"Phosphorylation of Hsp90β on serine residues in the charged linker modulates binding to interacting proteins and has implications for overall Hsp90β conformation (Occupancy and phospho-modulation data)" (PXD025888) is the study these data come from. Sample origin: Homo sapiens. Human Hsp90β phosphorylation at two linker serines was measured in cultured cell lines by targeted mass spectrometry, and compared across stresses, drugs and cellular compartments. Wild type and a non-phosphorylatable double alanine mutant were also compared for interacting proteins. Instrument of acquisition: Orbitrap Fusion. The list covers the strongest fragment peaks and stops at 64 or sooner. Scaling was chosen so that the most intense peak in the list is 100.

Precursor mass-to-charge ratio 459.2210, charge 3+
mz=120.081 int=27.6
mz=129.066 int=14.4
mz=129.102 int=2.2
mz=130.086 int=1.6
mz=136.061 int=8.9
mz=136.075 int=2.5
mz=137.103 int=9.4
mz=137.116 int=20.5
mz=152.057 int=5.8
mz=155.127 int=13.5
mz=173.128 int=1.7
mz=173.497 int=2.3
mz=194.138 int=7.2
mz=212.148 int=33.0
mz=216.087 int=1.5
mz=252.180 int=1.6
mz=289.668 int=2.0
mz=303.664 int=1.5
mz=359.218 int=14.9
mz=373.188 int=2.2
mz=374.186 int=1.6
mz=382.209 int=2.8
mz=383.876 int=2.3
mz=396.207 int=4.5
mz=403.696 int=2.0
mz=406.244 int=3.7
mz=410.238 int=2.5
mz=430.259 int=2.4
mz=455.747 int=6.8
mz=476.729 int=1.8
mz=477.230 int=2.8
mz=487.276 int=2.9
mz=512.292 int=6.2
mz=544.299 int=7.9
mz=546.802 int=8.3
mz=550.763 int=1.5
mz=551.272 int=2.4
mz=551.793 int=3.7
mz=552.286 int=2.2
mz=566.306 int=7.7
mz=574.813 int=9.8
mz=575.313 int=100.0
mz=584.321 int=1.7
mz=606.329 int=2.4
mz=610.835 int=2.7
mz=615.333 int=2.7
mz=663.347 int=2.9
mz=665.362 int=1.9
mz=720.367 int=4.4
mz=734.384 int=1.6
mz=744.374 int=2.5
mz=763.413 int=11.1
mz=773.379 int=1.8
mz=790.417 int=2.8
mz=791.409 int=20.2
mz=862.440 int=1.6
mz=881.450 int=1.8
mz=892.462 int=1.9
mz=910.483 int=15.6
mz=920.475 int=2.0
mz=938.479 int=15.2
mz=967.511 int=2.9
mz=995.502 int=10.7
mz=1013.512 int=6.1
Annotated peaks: 575.31 y12-H3PO4^2+, 212.15 y2, 120.08 F immonium, 137.12 y1-H2O, 791.41 b9-H3PO4, 910.48 y9, 359.22 y3, 129.07 b2, 155.13 y1, 546.80 y11-H3PO4^2+, 544.30 y6, 194.14 y2-H2O, 455.75 y9^2+, 512.29 y10^2+, 396.21 b9-H3PO4^2+, 663.35 b7-H3PO4, 487.28 y5, 610.84 y13-H3PO4^2+, 615.33 y7, 744.37 y8, 430.26 y4, 892.46 y9-H2O, 734.38 b8-H3PO4
Interpretation: GAGS[+79.9663]IR[+10.0083]EAGGAFGK[+8.0142]
Probability: 0.99
Competing matches: none
Formula: C42[13C]12H89N12[15N]6O21P
Monoisotopic mass: 1374.6412 Da
Cleavages seen: 11 of 13
Observed mass: 1374.641 Da
Order not shown by the fragments: G1-A2, G3-S4